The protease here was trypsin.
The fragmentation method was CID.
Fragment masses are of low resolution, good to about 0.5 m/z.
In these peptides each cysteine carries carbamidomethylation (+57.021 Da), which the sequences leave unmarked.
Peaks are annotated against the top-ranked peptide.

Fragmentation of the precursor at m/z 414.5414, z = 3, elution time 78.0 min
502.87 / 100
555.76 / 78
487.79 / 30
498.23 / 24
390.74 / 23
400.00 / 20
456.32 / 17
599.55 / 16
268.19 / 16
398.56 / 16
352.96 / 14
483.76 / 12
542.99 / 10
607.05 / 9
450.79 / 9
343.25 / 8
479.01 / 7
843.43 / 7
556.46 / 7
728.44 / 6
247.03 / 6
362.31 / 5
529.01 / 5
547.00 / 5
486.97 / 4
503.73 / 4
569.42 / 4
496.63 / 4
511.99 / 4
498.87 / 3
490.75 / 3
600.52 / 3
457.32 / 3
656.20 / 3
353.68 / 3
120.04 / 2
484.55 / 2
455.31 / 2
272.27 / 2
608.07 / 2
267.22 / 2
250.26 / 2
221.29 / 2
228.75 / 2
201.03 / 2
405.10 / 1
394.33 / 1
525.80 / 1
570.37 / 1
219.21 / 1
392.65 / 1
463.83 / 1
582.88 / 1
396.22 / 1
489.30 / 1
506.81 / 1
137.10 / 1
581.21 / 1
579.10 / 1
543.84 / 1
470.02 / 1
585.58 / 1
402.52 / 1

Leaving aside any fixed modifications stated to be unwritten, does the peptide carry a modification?
Yes. Modification(s): a heavy SILAC label on K10.

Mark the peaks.
555.76 -> y9++, 487.79 -> b8++, 498.23 -> y8++, 268.19 -> y2, 247.03 -> b2, 120.04 -> imm(F)

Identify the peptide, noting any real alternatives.
MDFNTHLDLK(+8.01)
Confidence: confident, 99%

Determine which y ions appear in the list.
y2, y8 and y9.

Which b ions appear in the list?
b2 and b8.